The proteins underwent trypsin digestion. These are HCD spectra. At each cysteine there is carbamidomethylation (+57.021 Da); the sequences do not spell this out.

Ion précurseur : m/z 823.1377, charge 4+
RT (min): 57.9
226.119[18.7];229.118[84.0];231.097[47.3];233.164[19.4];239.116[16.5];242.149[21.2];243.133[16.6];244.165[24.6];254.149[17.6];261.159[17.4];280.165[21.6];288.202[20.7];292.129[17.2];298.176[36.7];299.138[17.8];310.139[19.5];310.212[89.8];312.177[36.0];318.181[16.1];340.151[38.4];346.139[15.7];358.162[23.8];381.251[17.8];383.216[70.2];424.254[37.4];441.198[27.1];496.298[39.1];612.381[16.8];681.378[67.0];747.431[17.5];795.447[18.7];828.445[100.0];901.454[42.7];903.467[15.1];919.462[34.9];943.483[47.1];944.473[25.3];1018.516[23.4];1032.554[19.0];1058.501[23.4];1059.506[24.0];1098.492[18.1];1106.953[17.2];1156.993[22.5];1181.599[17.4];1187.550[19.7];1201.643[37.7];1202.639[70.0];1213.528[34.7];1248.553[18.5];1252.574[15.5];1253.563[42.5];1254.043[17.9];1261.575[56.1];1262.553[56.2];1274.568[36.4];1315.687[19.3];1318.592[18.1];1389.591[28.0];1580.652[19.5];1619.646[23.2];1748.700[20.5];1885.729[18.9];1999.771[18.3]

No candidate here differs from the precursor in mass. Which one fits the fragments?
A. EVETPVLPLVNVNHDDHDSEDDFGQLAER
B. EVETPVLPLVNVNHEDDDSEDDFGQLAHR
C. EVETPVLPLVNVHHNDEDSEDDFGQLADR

B = EVETPVLPLVNVNHEDDDSEDDFGQLAHR. Matched b and y fragment ions: 7 for A, 18 for B and 5 for C.

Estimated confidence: very strong
Fragment matches: 229.118 (b2), 231.097 (internal ET), 242.149 (internal QL), 280.165 (internal TPV-H2O), 298.176 (internal TPV), 310.212 (internal PVL), 312.177 (y2), 340.151 (b3-H2O), 358.162 (b3), 383.216 (y3), 424.254 (internal PLVN), 441.198 (b4-H2O), 496.298 (y4), 681.378 (y6), 828.445 (y7), 943.483 (y8), 1058.501 (y9), 1059.506 (y9 M+1), 1106.953 (y19 2+), 1187.550 (y10), 1252.574 (y22-H2O 2+), 1261.575 (y22 2+), 1274.568 (y11), 1389.591 (y12), 1619.646 (y14), 1748.700 (y15), 1885.729 (y16), 1999.771 (y17)